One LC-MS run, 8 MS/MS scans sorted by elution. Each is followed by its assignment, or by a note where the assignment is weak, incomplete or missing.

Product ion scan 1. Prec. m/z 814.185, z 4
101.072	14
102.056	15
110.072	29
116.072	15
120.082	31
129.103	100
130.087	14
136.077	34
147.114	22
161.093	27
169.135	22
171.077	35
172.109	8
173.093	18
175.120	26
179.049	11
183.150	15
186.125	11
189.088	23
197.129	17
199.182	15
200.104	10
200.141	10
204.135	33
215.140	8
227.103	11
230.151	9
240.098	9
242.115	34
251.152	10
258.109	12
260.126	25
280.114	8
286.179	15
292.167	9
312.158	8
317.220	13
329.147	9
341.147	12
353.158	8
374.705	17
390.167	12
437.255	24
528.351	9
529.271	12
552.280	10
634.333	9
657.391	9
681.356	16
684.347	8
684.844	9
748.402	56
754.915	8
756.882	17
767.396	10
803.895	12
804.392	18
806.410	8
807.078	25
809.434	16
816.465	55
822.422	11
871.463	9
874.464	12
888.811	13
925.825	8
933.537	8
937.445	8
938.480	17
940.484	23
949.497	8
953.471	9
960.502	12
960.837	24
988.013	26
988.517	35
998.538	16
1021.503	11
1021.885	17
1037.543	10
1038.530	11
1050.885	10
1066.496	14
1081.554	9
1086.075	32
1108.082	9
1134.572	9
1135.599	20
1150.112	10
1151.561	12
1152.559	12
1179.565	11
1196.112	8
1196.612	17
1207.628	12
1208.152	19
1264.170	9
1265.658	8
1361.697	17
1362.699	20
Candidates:
- TSALSQHIDKPVVEEIRETQELPVDYVR picked at isotope +2 | 99%
Mods: none; Elemental formula: C142H231N39O48; Monoisotopic mass: 3250.6834 Da
Interpreted peaks: 175.12: y1 +R, 437.26: y3 +YV, 552.28: y4 +D, 748.40: y6 +PV, 374.71: y6++, 809.43: y13++, 938.48: y15++ +EE, 988.01: y16++ +V, 1037.54: y17++ +V, 1086.08: y18++ +P, 1150.11: y19++ +K, 1207.63: y20++ +D, 1264.17: y21++ +I, 888.81: y22+++ +H, 960.50: y24+++ +SQ, 1021.89: y26+++ +AL, 1050.89: y27+++ +S, 189.09: b2 +TS, 260.13: b3 +A, 953.47: b9, 1081.55: b10 +K, 874.46: b16++, 1196.11: b21++, 171.08: b2-H2O, 242.12: b3-H2O, 161.09: a2, 312.16: int(PVD), 353.16: int(SQH), 101.07: immonium Q, 102.06: immonium E, 110.07: immonium H, 136.08: immonium Y, 960.84: y24+++ 13C, 988.52: y16++ 13C, 1196.61: b21++ 13C

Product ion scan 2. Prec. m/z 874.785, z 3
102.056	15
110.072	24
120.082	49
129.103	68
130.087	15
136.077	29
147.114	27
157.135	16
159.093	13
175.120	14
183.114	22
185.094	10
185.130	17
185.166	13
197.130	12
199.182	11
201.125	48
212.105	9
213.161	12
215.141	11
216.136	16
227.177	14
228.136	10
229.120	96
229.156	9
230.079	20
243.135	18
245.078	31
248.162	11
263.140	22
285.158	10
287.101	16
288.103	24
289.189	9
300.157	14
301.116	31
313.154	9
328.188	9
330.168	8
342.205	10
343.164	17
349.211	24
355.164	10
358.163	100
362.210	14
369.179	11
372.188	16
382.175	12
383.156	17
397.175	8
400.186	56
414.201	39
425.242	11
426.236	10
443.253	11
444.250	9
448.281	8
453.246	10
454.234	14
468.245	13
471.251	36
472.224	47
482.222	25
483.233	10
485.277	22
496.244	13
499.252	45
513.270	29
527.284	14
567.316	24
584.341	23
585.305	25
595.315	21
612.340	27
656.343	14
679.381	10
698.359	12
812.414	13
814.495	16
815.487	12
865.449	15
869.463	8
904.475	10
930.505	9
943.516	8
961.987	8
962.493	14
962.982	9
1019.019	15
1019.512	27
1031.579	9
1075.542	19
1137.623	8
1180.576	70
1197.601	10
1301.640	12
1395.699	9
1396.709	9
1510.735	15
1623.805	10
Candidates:
- LDELLNDAIIDSKPSMGSC(+57.02)IVTTK picked at isotope +2 | 99%
Mods: carbamidomethylation on C19; Elemental formula: C111H190N28O40S2; Monoisotopic mass: 2619.3136 Da
Interpreted peaks: 147.11: y1 +K, 248.16: y2 +T, 349.21: y3 +T, 448.28: y4 +V, 865.45: y8, 1180.58: y11 +PSM, 1395.70: y13 +SK, 698.36: y13++, 1510.74: y14 +D, 1623.81: y15 +I, 812.41: y15++, 904.48: y17++ +AI, 961.99: y18++ +D, 1019.02: y19++ +N, 1075.54: y20++ +L, 229.12: b2 +LD, 358.16: b3 +E, 471.25: b4 +L, 129.10: y1-H2O, 130.09: y1-NH3, 201.13: a2, 330.17: a3, 443.25: a4, 300.16: int(DAI), 301.12: int(NDA), 342.21: int(IID), 343.16: int(LND), 414.20: int(LNDA), 444.25: int(IDSK), 102.06: immonium E, 962.49: y18++ 13C, 1019.51: y19++ 13C, 1396.71: y13 13C

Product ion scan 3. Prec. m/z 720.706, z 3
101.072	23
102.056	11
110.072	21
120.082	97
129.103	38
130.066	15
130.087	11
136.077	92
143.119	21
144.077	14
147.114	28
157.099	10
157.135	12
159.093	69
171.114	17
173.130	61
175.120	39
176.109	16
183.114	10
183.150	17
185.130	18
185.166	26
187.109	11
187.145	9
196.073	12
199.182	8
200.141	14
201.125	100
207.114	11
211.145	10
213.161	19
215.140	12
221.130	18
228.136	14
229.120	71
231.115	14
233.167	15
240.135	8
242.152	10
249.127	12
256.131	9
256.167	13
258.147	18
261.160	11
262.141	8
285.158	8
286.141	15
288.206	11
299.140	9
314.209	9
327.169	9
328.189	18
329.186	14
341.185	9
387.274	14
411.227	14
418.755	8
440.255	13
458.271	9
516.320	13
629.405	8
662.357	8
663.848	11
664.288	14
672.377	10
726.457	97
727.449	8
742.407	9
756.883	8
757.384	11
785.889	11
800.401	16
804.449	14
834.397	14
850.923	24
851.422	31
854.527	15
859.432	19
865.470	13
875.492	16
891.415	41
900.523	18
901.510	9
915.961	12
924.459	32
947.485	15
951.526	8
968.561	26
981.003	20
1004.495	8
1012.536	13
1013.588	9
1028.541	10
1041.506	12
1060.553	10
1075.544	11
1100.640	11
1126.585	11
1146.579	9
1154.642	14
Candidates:
- DLVIFSDELNHASMIQGIR picked at isotope +2 | 99%
Mods: none; Elemental formula: C94H152N26O30S; Monoisotopic mass: 2157.0888 Da
Interpreted peaks: 175.12: y1 +R, 288.21: y2 +I, 804.45: y7, 875.49: y8 +A, 1012.54: y9 +H, 1126.59: y10 +N, 785.89: y14++, 859.43: y15++ +F, 915.96: y16++ +I, 229.12: b2 +DL, 328.19: b3 +V, 1146.58: b10, 850.92: y15-NH3++, 201.13: a2, 101.07: immonium Q, 102.06: immonium E, 110.07: immonium H, 120.08: immonium F, 851.42: y15-NH3++ 13C

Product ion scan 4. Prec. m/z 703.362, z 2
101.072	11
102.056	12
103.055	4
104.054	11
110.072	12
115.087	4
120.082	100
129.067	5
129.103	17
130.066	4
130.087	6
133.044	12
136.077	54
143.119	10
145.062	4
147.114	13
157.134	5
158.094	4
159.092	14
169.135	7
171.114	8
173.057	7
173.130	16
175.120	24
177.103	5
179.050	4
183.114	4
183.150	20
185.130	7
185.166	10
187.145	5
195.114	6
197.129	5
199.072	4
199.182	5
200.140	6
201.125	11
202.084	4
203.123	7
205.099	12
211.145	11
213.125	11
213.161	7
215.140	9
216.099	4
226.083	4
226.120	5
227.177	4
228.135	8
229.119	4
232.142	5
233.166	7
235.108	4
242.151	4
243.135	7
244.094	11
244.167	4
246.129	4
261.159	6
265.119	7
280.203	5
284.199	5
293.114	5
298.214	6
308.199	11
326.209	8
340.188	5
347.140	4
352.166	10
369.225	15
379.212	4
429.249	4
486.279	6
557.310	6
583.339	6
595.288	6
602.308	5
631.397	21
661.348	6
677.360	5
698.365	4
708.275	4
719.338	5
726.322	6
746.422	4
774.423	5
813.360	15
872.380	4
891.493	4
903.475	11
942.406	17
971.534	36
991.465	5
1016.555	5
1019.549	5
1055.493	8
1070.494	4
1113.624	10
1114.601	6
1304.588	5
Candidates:
- YEPLELTQAWR | 85%
Mods: none; Elemental formula: C65H96N16O19; Monoisotopic mass: 1404.7038 Da
Interpreted peaks: 175.12: y1 +R, 661.35: y5, 774.42: y6 +L, 903.48: y7 +E, 1016.56: y8 +L, 1113.62: y9 +P, 557.31: y9++, 293.11: b2 +YE, 158.09: y1-NH3, 379.21: y6-NH3++, 265.12: a2, 101.07: immonium Q, 102.06: immonium E, 136.08: immonium Y, 159.09: immonium W

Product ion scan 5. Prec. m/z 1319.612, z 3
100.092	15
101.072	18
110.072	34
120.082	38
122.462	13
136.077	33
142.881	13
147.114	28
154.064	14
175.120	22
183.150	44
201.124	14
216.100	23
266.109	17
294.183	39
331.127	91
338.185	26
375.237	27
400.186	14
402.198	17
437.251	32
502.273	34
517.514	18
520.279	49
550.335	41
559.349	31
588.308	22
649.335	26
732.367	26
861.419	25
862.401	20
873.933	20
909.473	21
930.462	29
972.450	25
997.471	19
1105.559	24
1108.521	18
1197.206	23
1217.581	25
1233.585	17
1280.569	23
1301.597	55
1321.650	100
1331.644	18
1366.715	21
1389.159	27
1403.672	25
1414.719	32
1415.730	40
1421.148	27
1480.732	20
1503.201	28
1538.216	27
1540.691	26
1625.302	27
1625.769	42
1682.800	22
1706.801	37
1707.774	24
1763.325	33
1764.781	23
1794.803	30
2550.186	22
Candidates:
- TNDVTTTFSFPEGEGVDHSQMIM(+15.99)PGDNIEMVGELIK picked at isotope +2 | 35%
- TNDVTTTFSFPEGEGVDHSQM(+15.99)IMPGDNIEMVGELIK picked at isotope +2 | 20%
Same sequence; the site is what is uncertain.
Interpreted peaks, taking the likeliest candidate: 147.11: y1 +K, 559.35: y5, 1414.72: y13, 1538.22: y28++, 1763.33: y32++, 216.10: b2 +TN, 331.13: b3 +D, 862.40: b8-H2O, 400.19: int(GDNI), 101.07: immonium Q, 110.07: immonium H, 120.08: immonium F, 1415.73: y13 13C

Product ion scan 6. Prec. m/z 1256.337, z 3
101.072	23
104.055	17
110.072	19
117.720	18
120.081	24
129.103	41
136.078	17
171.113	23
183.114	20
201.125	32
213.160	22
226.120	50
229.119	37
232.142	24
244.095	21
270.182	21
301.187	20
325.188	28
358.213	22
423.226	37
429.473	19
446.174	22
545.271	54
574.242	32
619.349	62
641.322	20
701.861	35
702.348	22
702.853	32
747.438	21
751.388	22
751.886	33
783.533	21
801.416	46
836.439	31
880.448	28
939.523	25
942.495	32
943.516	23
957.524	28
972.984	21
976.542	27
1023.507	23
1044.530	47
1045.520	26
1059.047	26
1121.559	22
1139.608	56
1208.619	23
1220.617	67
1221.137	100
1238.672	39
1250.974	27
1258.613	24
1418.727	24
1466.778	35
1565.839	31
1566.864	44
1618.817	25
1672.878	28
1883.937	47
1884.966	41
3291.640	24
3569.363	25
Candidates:
- LKDHHNVIC(+57.02)LGDVVASGANSIVDLVYTQKPVFEK picked at isotope +1 | 85%
Mods: carbamidomethylation on C9; Elemental formula: C168H269N45O51S; Monoisotopic mass: 3764.9560 Da
Interpreted peaks: 423.23: y3 +FEK, 619.35: y5 +PV, 747.44: y6 +K, 976.54: y8 +TQ, 1139.61: y9 +Y, 1238.67: y10 +V, 1466.78: y12 +DL, 1565.84: y13 +V, 957.52: b8, 701.86: b12++, 751.39: b13++ +V, 836.44: b15++ +VA, 1044.53: b20++, 129.10: y1-H2O, 939.52: b8-H2O, 270.18: int(VVA), 101.07: immonium Q, 110.07: immonium H, 120.08: immonium F, 136.08: immonium Y, 751.89: b13++ 13C

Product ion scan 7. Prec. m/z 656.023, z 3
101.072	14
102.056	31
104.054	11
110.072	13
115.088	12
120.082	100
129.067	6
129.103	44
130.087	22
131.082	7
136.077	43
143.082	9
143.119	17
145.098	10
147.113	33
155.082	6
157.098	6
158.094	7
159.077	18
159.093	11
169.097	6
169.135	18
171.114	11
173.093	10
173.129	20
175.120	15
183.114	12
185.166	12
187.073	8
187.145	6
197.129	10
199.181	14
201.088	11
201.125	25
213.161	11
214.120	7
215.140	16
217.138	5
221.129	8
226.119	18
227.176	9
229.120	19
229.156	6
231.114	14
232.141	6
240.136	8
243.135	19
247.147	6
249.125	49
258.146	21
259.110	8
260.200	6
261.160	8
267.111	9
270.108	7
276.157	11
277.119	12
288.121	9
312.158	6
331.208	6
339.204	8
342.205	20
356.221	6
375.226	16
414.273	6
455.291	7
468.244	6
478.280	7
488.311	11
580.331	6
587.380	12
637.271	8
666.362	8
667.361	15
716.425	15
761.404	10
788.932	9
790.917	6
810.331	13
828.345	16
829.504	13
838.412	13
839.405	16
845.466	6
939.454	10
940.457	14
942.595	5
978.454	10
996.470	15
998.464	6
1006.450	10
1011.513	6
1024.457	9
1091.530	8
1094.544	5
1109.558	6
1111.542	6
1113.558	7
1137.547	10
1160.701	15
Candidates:
- EFLDATEPVLLEVIVEK plus a sodium ion in place of a proton (+21.982 Da), site not determined | 90%
Interpreted peaks: 147.11: y1 +K, 276.16: y2 +E, 375.23: y3 +V, 488.31: y4 +I, 587.38: y5 +V, 716.43: y6 +E, 829.50: y7 +L, 942.60: y8 +L, 788.93: y14++, 845.47: y15++ +L, 277.12: b2 +EF, 828.35: b7, 1024.46: b9 +PV, 1137.55: b10 +L, 129.10: y1-H2O, 130.09: y1-NH3, 258.15: y2-H2O, 259.11: b2-H2O, 810.33: b7-H2O, 1006.45: b9-H2O, 102.06: a1, 249.13: a2, 996.47: a9, 1109.56: a10, 342.21: int(LEV), 356.22: int(LLE), 455.29: int(VLLE), 120.08: immonium F

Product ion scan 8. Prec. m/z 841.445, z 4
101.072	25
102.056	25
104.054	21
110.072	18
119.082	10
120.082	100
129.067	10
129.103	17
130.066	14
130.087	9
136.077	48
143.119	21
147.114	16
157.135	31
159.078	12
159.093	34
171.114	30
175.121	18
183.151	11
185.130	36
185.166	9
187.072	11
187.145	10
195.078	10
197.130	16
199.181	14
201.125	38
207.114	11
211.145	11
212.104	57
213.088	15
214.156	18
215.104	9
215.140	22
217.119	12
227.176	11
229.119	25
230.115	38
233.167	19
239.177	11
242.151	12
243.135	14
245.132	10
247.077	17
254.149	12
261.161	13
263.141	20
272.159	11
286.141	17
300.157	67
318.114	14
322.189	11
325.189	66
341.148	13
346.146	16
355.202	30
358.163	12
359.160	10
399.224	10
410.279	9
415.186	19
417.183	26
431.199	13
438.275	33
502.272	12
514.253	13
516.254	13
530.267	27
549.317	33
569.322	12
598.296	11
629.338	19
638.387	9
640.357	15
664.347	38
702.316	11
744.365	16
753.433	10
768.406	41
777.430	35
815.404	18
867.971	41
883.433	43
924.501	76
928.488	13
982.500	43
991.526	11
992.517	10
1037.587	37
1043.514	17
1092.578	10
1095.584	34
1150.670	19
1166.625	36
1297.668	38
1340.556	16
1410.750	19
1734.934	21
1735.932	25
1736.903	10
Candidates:
- IADMVVDAIDIETQLPNLLMALVDGLQDHAK picked at isotope +1 | 98%
Mods: none; Elemental formula: C147H245N37O48S2; Monoisotopic mass: 3360.7309 Da
Interpreted peaks: 147.11: y1 +K, 598.30: y5, 768.41: y7 +GL, 883.43: y8 +D, 982.50: y9 +V, 1095.58: y10 +L, 1166.63: y11 +A, 1297.67: y12 +M, 1410.75: y13 +L, 1734.93: y16 +PNL, 867.97: y16++, 185.13: b2 +IA, 300.16: b3 +D, 431.20: b4 +M, 530.27: b5 +V, 629.34: b6 +V, 744.37: b7 +D, 815.40: b8 +A, 928.49: b9 +I, 1043.51: b10 +D, 129.10: y1-H2O, 130.09: y1-NH3, 201.13: y2-NH3, 157.14: a2, 272.16: a3, 502.27: a5, 286.14: int(VDA), 318.11: int(ADM), 325.19: int(LPN), 341.15: int(ETQ-H2O), 346.15: int(DMV), 358.16: int(DIE), 359.16: int(ETQ), 399.22: int(VDAI), 415.19: int(DAID), 417.18: int(ADMV), 438.28: int(LPNL), 640.36: int(PNLLMA), 101.07: immonium Q, 102.06: immonium E, 104.05: immonium M, 110.07: immonium H, 1735.93: y16 13C

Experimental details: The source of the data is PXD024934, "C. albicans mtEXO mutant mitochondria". Sample origin: Candida albicans. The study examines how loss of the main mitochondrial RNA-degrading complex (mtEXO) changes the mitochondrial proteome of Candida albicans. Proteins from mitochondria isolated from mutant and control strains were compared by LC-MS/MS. Recorded for this sample: material: isolated mitochondria; extract: FASP trypsin digest. The proteins had been digested by trypsin. Mass spectrometer: LTQ Orbitrap Elite. Fragmentation method: HCD.